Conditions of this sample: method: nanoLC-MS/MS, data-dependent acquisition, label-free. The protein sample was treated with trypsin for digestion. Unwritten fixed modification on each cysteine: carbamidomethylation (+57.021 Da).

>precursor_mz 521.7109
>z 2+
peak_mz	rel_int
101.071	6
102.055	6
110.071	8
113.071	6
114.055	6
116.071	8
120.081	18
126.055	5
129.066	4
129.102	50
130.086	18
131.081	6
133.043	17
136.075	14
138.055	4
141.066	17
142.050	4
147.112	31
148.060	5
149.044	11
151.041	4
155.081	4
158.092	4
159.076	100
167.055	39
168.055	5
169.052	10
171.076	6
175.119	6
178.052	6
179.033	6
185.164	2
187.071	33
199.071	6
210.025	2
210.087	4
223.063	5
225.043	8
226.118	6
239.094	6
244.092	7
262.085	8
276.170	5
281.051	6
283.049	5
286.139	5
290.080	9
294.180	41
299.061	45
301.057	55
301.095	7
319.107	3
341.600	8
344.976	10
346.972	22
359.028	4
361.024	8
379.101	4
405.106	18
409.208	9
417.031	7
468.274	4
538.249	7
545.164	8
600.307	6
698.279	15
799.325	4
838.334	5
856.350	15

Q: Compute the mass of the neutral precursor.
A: From (m/z − 1.00728) × 2 we get 1041.407 Da.

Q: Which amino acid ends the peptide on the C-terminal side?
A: Lysine (K)

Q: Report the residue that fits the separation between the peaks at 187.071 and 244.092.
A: For a gap of 57.021, the match is glycine (G), with residue mass 57.021.

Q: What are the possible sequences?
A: DAGTCEDFK
Chance of being right: 0.99

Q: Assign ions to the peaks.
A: 147.11 y_1, 294.18 y_2, 409.21 y_3, 538.25 y_4, 698.28 y_5, 799.33 y_6, 856.35 y_7, 187.07 b_2, 244.09 b_3, 129.10 y_1-H2O, 130.09 y_1-NH3, 276.17 y_2-H2O, 838.33 y_7-H2O, 159.08 a_2, 301.10 internal GTC-H2O, 319.11 internal GTC, 405.11 internal CED, 102.06 immonium E, 120.08 immonium F, 133.04 immonium C(cam)

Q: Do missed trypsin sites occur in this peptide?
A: The peptide contains none.

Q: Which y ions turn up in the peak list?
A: y1, y2, y3, y4, y5, y6 and y7.

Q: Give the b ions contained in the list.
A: b2 and b3.